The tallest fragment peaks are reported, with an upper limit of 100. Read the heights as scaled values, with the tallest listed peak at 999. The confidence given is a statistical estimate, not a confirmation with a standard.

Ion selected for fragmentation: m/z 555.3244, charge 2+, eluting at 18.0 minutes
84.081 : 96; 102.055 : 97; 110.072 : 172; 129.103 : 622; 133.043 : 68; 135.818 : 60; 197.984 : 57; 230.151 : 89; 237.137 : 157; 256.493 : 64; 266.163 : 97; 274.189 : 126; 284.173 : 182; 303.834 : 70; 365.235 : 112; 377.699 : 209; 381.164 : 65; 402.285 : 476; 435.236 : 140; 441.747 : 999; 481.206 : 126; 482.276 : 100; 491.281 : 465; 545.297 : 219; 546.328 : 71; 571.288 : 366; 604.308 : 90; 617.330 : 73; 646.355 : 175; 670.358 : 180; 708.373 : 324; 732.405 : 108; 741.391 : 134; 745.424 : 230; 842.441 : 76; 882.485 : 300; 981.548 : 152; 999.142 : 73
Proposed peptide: KVHVEDVRK
Confidence: 0.99
Runners-up: none
Molecular formula: C48H84N16O14
Monoisotopic mass: 1108.6353 Da
Share of listed intensity explained: 65%
Backbone bonds with an ion: 6 of 8
Neutral mass: 1108.634 Da
Explained peaks: 441.747 = y7++, 129.103 = y1-H2O+, 402.285 = y3+, 491.281 = y8++, 708.373 = b6+, 882.485 = y7+, 745.424 = y6+, 646.355 = y5+, 110.072 = imm H, 237.137 = internal-VH, 981.548 = y8+, 481.206 = internal-HVED, 365.235 = b3+, 482.276 = b8++, 102.055 = imm E, 84.081 = imm K-NH3, 546.328 = parent-H2O++

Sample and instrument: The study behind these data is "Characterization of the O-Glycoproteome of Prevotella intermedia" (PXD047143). The sample was sourced from Prevotella intermedia ATCC 25611 = DSM 20706. Sample conditions: strain: ATCC 25611. The proteins underwent trypsin digestion. Instrument | Orbitrap Fusion Lumos.